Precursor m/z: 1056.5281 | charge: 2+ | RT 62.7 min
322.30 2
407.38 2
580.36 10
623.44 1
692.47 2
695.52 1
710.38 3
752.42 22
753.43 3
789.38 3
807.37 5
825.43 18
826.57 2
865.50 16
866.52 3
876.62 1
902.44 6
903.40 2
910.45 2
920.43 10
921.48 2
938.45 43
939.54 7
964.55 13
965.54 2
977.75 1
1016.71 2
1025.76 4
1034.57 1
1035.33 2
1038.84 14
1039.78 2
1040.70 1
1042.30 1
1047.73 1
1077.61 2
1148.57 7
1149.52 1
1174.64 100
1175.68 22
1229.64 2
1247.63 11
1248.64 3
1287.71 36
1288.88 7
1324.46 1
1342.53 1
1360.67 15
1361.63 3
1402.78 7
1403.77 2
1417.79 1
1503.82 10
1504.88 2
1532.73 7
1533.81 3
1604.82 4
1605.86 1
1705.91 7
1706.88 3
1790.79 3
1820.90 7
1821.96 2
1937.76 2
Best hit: YKDTTTDIPIVIGDEEFR (very high, 99%)
Modified residues: none; Chemical formula: C94H146N22O33; Theoretical neutral mass: 2111.0423 Da; Residues whose order the peaks leave open: Y1-K2, F17-R18
Marked peaks:
322.30,y2 +FR
580.36,y4 +EE
752.42,y6 +GD
865.50,y7 +I
964.55,y8 +V
1077.61,y9 +I
1174.64,y10 +P
1287.71,y11 +I
1402.78,y12 +D
1503.82,y13 +T
1604.82,y14 +T
1705.91,y15 +T
1820.90,y16 +D
407.38,b3 +YKD
710.38,b6 +TTT
825.43,b7 +D
938.45,b8 +I
1148.57,b10 +PI
1247.63,b11 +V
1360.67,b12 +I
1417.79,b13 +G
1532.73,b14 +D
1790.79,b16 +EE
807.37,b7-H2O
920.43,b8-H2O
1229.64,b11-H2O
753.43,y6 iso1
826.57,b7 iso1
866.52,y7 iso1
939.54,b8 iso1
965.54,y8 iso1
1149.52,b10 iso1
1175.68,y10 iso1
1248.64,b11 iso1
1288.88,y11 iso1
1361.63,b12 iso1
1403.77,y12 iso1
1533.81,b14 iso1
1605.86,y14 iso1
1706.88,y15 iso1
1821.96,y16 iso1

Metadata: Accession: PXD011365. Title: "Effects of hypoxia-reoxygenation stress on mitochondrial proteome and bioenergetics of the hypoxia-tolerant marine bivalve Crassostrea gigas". The origin of the sample is Magallana gigas. Conditions of this sample: material: gill mitochondria. The enzyme used for digestion was trypsin. Fragmentation technique: CID. Fragments were measured at unit resolution, so match them within 0.5 m/z.